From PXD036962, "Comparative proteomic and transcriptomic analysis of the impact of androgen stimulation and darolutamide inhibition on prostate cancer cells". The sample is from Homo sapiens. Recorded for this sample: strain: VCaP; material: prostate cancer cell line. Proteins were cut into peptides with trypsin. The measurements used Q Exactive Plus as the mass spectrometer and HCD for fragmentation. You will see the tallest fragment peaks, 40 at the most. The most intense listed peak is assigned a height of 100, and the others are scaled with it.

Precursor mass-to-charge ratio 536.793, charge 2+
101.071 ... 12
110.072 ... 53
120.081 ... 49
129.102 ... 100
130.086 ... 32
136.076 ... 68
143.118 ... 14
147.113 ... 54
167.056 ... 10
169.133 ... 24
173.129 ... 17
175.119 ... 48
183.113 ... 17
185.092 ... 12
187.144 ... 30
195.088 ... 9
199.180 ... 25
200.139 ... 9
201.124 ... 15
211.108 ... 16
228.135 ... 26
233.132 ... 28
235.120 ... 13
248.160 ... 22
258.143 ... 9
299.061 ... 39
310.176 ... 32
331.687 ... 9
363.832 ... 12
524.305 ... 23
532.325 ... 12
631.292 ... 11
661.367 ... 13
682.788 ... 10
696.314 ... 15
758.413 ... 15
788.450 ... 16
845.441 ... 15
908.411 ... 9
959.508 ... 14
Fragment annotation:
  147.113 y_1
  248.160 y_2
  524.305 y_4
  661.367 y_5
  758.413 y_6
  845.441 y_7
  959.508 y_8
  228.135 b_2
  129.102 y_1-H2O
  130.086 y_1-NH3
  211.108 b_2-NH3
  200.139 a_2
  110.072 immonium H
  136.076 immonium Y
Ranking:
- INSPHYLTK (prob. 99%)
Explained intensity: 48%
Organism: Homo sapiens
Residues the ladder does not order: Y6-L7